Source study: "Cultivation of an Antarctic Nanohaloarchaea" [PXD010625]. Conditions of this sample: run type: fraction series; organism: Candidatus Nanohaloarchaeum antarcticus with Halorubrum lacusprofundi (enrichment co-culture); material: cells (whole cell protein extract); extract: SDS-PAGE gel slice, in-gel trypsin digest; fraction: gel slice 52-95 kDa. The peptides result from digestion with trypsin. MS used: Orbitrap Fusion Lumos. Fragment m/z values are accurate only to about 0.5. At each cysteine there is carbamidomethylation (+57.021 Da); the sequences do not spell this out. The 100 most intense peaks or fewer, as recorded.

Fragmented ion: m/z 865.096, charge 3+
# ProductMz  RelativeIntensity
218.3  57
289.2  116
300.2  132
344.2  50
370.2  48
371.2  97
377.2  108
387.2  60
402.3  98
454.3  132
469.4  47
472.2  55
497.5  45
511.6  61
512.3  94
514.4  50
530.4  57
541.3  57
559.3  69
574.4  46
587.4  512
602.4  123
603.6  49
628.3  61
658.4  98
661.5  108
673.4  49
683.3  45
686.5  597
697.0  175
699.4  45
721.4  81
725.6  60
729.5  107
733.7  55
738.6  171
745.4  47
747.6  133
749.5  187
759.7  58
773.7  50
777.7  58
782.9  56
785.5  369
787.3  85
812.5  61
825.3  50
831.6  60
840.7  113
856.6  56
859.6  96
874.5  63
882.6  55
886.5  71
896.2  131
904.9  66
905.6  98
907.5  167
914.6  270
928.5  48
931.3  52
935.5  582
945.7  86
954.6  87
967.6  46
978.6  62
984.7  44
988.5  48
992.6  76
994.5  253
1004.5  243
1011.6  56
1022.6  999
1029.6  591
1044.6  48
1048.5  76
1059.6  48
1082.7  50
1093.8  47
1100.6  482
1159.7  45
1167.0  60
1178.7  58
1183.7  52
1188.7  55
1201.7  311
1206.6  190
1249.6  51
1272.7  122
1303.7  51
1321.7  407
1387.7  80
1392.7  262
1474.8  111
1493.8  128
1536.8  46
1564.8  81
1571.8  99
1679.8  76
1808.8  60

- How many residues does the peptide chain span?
  The peptide has 24 residues.

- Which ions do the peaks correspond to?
  y2 +AK 218.3
y3 +A 289.2
y4 +I 402.3
y5 +Q 530.4
y6 +G 587.4
y7 +V 686.5
y8 +V 785.5
y9 +E 914.6
y10 +D 1029.6
y11 +A 1100.6
y12 +T 1201.7
y13 +A 1272.7
y14 +D 1387.7
y15 +S 1474.8
y16 +P 1571.8
b3 +YGR 377.2
b5 +PQ 602.4
b6 +F 749.5
b7 +W 935.5
b8 +S 1022.6
b10 +PS 1206.6
b11 +D 1321.7
b11^2 661.5
b12 +A 1392.7
b12^2 697.0
b13 +T 1493.8
b13^2 747.6
b14 +A 1564.8
b14^2 782.9
b15 +D 1679.8
b15^2 840.7
b16 +E 1808.8
b16^2 904.9
b17^2 +V 954.6
y10-H2O 1011.6
y11-H2O 1082.7
y12-H2O 1183.7
b11-H2O 1303.7
b16-H2O^2 896.2
b17-H2O^2 945.7
a5 574.4
a6 721.4
a7 907.5
a8 994.5
b5 13C 603.6

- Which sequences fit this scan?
  YGRPQFWSPSDATADEVVGQIAAK [0.99]

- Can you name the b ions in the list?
  b3, b5, b6, b7, b8, b10, b11, b12, b13, b14, b15, b16 and b17.

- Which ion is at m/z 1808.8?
  The ion b16 accounts for m/z 1808.8: the first 16 residues (YGRPQFWSPSDATADE), charge 1+.